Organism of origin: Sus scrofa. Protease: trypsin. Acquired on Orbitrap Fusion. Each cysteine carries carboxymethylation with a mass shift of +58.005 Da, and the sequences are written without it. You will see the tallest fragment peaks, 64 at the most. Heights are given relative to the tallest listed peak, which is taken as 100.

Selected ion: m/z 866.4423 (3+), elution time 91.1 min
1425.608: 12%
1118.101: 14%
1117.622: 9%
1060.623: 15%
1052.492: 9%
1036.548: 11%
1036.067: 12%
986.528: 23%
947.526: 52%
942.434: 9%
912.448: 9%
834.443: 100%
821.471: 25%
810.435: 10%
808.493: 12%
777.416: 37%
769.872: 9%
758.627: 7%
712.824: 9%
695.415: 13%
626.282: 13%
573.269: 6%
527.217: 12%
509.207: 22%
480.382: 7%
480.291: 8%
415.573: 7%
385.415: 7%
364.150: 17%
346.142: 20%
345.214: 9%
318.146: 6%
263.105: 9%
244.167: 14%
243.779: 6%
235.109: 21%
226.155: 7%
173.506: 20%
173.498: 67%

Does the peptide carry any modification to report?
No, none to report.

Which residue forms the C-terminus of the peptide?
K, lysine.

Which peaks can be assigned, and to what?
226.155: y2-H2O, 235.109: a2, 244.167: y2, 263.105: b2, 345.214: y3, 346.142: b3-H2O, 364.150: b3, 509.207: b4-H2O, 527.217: b4, 626.282: b5, 695.415: PKDQLL internal, 712.824: b12^2, 777.416: y7, 821.471: y15^2, 834.443: y8, 947.526: y9, 986.528: y18^2, 1036.067: y19^2, 1060.623: y10

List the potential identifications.
DFTYVSQDPKDQLLLGPTYATPK
Confidence: 99%
Not ruled out: nothing close

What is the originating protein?
Trifunctional enzyme subunit beta, mitochondrial (HADHB, A0A8D1ME30), residues 376 to 398.

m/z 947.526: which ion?
That's y9 at m/z 947.526, in other words the last 9 residues (LGPTYATPK), charge 1+.

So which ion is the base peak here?
m/z 834.443 is assigned as y8, that is, the last 8 residues (GPTYATPK), charge 1+.

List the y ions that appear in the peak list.
y2, y3, y7, y8, y9, y10, y15, y18 and y19.